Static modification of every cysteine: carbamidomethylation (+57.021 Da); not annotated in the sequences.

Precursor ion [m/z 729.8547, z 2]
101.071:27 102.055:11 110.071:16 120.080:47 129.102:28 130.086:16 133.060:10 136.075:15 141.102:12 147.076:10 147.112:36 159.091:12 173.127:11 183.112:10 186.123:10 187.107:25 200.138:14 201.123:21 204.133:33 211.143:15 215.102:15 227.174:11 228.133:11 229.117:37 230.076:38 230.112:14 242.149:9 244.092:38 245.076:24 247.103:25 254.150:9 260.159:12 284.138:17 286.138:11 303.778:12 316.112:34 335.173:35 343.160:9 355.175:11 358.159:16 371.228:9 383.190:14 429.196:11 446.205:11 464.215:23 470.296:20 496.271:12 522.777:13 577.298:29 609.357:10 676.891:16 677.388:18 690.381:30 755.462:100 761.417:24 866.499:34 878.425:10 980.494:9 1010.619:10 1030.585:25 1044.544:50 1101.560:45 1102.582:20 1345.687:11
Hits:
#1 GGDQGPWALLEMGK (prob. 0.99)
Molecular formula: C64H99N17O20S; Precursor error: -1.7 ppm; Matched intensity: 38%; Bonds covered: 10 of 13; Precursor neutral mass: 1457.695 Da; Specificity: one end was not made by the enzyme; Stretches of unproven order: G1-D3, P6-W7
Peak assignments:
101.071 27 imm. Q
102.055 11 imm. E
110.071 16 n/a
120.080 47 n/a
129.102 28 y(1)-H2O
130.086 16 y(1)-NH3
133.060 10 n/a
136.075 15 n/a
141.102 12 n/a
147.076 10 n/a
147.112 36 y(1)
159.091 12 imm. W
173.127 11 n/a
183.112 10 n/a
186.123 10 y(2)-H2O
187.107 25 y(2)-NH3
200.138 14 n/a
201.123 21 n/a
204.133 33 y(2)
211.143 15 n/a
215.102 15 n/a
227.174 11 n/a
228.133 11 n/a
229.117 37 n/a
230.076 38 b(3)
230.112 14 n/a
242.149 9 n/a
244.092 38 n/a
245.076 24 n/a
247.103 25 n/a
254.150 9 n/a
260.159 12 n/a
284.138 17 n/a
286.138 11 n/a
303.778 12 n/a
316.112 34 n/a
335.173 35 y(3)
343.160 9 n/a
355.175 11 internal PWA
358.159 16 n/a
371.228 9 n/a
383.190 14 n/a
429.196 11 n/a
446.205 11 y(4)-H2O
464.215 23 y(4)
470.296 20 n/a
496.271 12 n/a
522.777 13 y(9) 2+
577.298 29 y(5)
609.357 10 n/a
676.891 16 n/a
677.388 18 n/a
690.381 30 y(6)
755.462 100 n/a
761.417 24 y(7)
866.499 34 n/a
878.425 10 n/a
980.494 9 n/a
1010.619 10 n/a
1030.585 25 n/a
1044.544 50 y(9)
1101.560 45 y(10)
1102.582 20 n/a
1345.687 11 n/a

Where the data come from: This one is from Actinia fragacea. Sample details: extract: SDT buffer protein extract, trypsin digest. Enzyme used for proteolysis: trypsin. Fragmentation: HCD; instrument: Q Exactive HF.